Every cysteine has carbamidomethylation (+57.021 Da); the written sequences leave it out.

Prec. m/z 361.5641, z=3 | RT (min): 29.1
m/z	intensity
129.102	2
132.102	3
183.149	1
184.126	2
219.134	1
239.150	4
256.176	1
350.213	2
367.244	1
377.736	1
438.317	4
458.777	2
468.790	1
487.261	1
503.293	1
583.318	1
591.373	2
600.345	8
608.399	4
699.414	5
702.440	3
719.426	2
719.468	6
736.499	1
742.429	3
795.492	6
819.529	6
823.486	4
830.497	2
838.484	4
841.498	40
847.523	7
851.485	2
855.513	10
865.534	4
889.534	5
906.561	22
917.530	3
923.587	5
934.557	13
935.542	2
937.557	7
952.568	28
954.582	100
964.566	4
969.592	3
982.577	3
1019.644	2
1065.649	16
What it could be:
- KVRVPRQSL	very high
PTMs: none | Molecular formula: C47H87N17O12 | Calculated monoisotopic mass: 1081.6720 Da | Precursor mass error: -1.4 ppm | Bond coverage: 8 of 8 | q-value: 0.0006 | From protein: Peroxisomal acyl-coenzyme A oxidase 3 (ACOX3, O15254) | Protein positions: 265-273 | Species: Homo sapiens
Peak annotations: 132.102 is y_1, 184.126 is b_3-NH3++, 219.134 is y_2, 256.176 is internal VR, 350.213 is y_6++, 367.244 is b_3-NH3, 468.790 is y_8-H2O++, 503.293 is y_4, 583.318 is y_5-NH3, 600.345 is y_5, 699.414 is y_6, 719.468 is b_6-NH3, 736.499 is b_6, 838.484 is y_7-NH3, 847.523 is b_7-NH3, 855.513 is y_7, 934.557 is b_8-NH3, 937.557 is y_8-NH3, 954.582 is y_8

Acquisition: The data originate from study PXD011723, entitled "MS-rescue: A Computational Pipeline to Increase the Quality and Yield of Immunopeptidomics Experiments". Sample origin: Homo sapiens. Which protease was used? None; the peptides were measured undigested. Mass spectrometer: Orbitrap Fusion Lumos.